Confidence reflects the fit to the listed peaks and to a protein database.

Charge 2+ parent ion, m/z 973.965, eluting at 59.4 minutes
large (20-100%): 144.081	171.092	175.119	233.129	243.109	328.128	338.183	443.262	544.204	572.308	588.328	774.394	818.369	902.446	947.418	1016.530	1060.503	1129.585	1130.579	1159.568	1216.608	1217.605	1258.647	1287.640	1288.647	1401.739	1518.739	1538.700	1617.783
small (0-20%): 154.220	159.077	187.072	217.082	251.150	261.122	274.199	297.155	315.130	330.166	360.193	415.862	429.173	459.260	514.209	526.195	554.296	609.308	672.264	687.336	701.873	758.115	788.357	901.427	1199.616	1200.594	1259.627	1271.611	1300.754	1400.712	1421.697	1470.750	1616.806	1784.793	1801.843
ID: DAQNPYVVIEMDEPAQK
Chance of being right: 99%
Molecular formula: C84H131N21O30S; Calculated monoisotopic mass: 1945.9091 Da; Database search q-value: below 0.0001; Neutral mass: 1945.915 Da; Order taken from the database: D1-A2, P14-K17
Peak labels: a2 = 159.077; b2 = 187.072; PAQ internal = 297.155; b3 = 315.130; PYV internal = 360.193; b4 = 429.173; y4 = 443.262; PYVV internal = 459.260; y5-H2O = 554.296; y5 = 572.308; b6-NH3 = 672.264; y6 = 687.336; b7 = 788.357; y7 = 818.369; y8 = 947.418; y9 = 1060.503; y10 = 1159.568; y11 = 1258.647; y12 = 1421.697; y13 = 1518.739

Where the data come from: The biological material was derived from Drosophila melanogaster. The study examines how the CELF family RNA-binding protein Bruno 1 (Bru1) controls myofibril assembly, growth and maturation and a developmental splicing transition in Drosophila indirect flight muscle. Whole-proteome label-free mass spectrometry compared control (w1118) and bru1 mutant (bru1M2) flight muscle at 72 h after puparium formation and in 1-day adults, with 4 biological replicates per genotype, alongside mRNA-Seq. The sample: material: flight muscle. Digestion: trypsin. How were the spectra acquired? On Q Exactive HF, using HCD.